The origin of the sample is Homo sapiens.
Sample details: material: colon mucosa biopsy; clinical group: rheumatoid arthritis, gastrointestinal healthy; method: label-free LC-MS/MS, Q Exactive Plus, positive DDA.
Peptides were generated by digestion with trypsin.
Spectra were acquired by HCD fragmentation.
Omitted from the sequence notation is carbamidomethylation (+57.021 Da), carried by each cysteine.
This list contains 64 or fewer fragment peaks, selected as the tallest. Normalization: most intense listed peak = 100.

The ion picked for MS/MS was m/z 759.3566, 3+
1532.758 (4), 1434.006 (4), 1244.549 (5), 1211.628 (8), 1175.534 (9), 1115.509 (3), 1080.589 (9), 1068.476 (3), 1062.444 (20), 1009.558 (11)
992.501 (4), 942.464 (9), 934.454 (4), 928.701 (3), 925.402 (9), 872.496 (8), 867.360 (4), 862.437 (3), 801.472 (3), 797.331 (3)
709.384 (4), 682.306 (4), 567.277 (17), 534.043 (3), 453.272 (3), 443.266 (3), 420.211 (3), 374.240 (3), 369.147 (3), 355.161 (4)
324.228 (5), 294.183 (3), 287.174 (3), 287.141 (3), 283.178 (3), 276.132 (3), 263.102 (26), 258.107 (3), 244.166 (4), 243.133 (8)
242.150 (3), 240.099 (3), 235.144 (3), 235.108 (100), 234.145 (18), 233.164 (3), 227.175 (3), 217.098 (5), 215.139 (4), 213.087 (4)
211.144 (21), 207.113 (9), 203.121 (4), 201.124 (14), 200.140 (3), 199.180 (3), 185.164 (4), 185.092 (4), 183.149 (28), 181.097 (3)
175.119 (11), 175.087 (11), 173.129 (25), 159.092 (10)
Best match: DFEPILEQQIHQDDFGESK with an M+1 precursor
Reliability: 90%
Alternative assignments: n/a
Calculated mass: 2274.0441 Da
Share of listed intensity explained: 58%
Bond coverage: 10 of 18
Measured neutral mass: 2275.048 Da (M+1 peak)
Residues whose order the peaks leave open: D1-F2, P4-Q9, G16-E17, S18-K19
Identified fragments: 183.149 internal PI-CO, 199.180 internal IL-CO, 211.144 internal PI, 215.139 internal LE-CO, 227.175 internal IL, 234.145 y2, 235.108 a2, 240.099 internal EQ-H2O, 242.150 internal QI, 243.133 internal LE, 258.107 internal EQ, 263.102 b2, 324.228 internal PIL, 420.211 y4, 453.272 internal EPIL, 567.277 y5, 682.306 y6, 709.384 internal PILEQQ, 797.331 y7, 925.402 y8, 942.464 y16++, 1062.444 y9, 1175.534 y10